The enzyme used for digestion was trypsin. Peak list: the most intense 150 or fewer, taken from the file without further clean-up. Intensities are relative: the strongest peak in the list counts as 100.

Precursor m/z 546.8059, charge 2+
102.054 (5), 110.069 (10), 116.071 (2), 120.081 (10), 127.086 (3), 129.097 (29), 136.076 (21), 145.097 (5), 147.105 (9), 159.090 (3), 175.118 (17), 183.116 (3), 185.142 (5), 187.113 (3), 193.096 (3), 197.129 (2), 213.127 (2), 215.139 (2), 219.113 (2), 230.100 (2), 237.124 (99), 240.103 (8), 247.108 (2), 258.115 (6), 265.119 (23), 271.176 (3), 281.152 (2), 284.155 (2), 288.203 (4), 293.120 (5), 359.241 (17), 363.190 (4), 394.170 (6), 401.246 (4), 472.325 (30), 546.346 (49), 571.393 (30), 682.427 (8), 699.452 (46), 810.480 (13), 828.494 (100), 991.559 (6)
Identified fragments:
y1	175.118
y2	288.203
y3	359.241
y4	472.325
y5	571.393
y6	699.452
y7	828.494
y8	991.559
b2	265.119
y2-NH3	271.176
y6-NH3	682.427
y7-H2O	810.480
b2-H2O	247.108
a2	237.124
imm. E	102.054
imm. Y	136.076
Matches:
1. TYEQVIALR (99%)
Modifications: none
Molecular formula: C49H81N13O15
Calculated mass: 1091.5975 Da
Bonds covered: 8 of 8
Order not fixed by the main ion series: none